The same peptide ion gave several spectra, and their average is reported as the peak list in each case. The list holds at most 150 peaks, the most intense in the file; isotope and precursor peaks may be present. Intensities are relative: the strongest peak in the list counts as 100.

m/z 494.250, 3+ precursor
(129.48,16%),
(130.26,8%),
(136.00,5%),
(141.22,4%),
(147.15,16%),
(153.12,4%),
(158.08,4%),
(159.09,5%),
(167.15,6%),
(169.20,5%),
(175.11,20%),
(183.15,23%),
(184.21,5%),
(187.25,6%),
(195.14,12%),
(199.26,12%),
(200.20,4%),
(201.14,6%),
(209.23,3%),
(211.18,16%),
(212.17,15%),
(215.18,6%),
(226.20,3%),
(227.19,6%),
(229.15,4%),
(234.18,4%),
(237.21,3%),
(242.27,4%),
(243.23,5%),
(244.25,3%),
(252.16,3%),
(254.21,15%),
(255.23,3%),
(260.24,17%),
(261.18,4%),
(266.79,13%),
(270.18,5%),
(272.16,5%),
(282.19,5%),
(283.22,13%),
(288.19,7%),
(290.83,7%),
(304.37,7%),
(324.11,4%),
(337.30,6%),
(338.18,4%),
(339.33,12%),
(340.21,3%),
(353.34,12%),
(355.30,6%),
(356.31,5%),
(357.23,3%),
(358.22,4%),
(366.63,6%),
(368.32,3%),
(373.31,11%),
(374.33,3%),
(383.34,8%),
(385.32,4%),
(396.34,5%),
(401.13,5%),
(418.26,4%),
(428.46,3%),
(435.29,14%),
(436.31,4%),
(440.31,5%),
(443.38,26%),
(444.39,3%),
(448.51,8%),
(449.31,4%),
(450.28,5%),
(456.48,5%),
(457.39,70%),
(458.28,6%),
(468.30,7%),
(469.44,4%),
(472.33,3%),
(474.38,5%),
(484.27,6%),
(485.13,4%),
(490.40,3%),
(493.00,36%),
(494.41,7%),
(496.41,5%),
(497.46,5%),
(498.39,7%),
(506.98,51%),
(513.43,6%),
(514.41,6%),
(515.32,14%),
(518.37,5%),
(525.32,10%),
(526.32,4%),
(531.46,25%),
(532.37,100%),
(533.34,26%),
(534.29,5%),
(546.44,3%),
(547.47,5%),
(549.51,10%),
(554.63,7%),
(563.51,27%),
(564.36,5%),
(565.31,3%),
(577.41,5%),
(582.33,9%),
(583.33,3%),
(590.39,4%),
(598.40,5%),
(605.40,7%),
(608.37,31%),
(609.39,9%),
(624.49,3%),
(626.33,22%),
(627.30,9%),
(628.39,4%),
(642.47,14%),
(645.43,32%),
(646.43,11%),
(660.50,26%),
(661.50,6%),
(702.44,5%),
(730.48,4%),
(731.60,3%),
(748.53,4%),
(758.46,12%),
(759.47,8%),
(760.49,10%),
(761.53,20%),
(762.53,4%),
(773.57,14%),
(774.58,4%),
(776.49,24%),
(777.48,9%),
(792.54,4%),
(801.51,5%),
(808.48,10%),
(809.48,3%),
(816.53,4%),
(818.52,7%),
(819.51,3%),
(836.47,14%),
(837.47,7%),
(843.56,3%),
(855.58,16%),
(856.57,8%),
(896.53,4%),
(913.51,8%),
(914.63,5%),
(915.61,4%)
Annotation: 175.11 -> y1; 435.29 -> y3; 532.37 -> y4; 266.79 -> y4 2+; 645.43 -> y5; 758.46 -> y6; 855.58 -> y7; 195.14 -> b2; 282.19 -> b3; 468.30 -> b4; 525.32 -> b5; 626.33 -> b6; 836.47 -> b8; 608.37 -> b6-H2O; 353.34 -> b7-H2O 2+; 254.21 -> a3; 436.31 -> y3 isotope; 526.32 -> b5 isotope; 533.34 -> y4 isotope; 609.39 -> b6-H2O isotope; 627.30 -> b6 isotope; 646.43 -> y5 isotope; 837.47 -> b8 isotope; 856.57 -> y7 isotope
Proposed sequence: HGSWGTPIIPMER, 0.99
Molecular formula: C66H101N19O18S | Explained intensity: 29% | Backbone bonds with an ion: 10 of 12 | Order not shown by the fragments: H1-G2, M11-E12

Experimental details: The specimen is from Zea mays. The experiment used HCD for fragmentation. MS2 resolution: low (0.5 m/z tolerance).